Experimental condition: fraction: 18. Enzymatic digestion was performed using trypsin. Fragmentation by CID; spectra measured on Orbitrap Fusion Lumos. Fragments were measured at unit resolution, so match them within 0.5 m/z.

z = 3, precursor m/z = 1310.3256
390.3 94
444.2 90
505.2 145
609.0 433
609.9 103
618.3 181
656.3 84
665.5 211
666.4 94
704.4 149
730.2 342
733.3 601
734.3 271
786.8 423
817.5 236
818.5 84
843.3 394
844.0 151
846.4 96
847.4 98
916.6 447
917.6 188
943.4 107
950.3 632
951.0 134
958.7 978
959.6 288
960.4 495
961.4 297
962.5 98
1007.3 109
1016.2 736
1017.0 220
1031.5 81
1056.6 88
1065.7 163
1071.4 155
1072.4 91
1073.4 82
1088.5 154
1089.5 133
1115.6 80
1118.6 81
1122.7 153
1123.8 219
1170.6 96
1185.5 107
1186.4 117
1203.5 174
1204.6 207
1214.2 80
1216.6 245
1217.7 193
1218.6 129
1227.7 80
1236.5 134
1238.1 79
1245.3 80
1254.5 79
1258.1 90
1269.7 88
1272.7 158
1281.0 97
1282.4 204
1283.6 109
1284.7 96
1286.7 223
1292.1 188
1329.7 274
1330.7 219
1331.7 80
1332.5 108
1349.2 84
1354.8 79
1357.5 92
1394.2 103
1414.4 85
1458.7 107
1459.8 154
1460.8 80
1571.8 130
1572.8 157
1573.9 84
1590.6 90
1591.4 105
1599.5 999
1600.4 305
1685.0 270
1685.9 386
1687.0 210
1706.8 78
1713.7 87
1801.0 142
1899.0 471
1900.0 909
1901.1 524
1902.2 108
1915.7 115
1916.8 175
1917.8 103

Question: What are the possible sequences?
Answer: [TMT6plex]-TLPYLVSNVIELLDVDPNDQEEDGANIDLDSQR, 99%

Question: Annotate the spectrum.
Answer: y3 at 390.3; y4 at 505.2; y5 at 618.3; y6 at 733.3; y7 at 846.4; y8 at 960.4; y9 at 1031.5; y10 at 1088.5; y11 at 1203.5; y12 at 1332.5; y17 at 1915.7; y17^2+ at 958.7; y18^2+ at 1016.2; y19^2+ at 1065.7; y22^2+ at 1236.5; b2 at 444.2; b4 at 704.4; b5 at 817.5; b6 at 916.6; b9 at 1216.6; b9^2+ at 609.0; b10 at 1329.7; b11 at 1458.7; b12 at 1571.8; b13 at 1685.0; b15 at 1899.0; b15^2+ at 950.3; y8-17 at 943.4; y11-18 at 1185.5; y30-18^2+ at 1685.9; b22-18^2+ at 1354.8; b19^2+ or y21-18^2+ at 1170.6; y6 13C at 734.3; b5 13C at 818.5; b6 13C at 917.6; y8 13C at 961.4; y10 13C at 1089.5; b9 13C at 1217.7; b10 13C at 1330.7; b12 13C at 1572.8

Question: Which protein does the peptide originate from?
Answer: 26S proteasome regulatory subunit 6A (PSMC3, P17980), residues 85 to 117.

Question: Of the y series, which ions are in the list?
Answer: y3, y4, y5, y6, y7, y8, y9, y10, y11, y12, y17, y18, y19 and y22.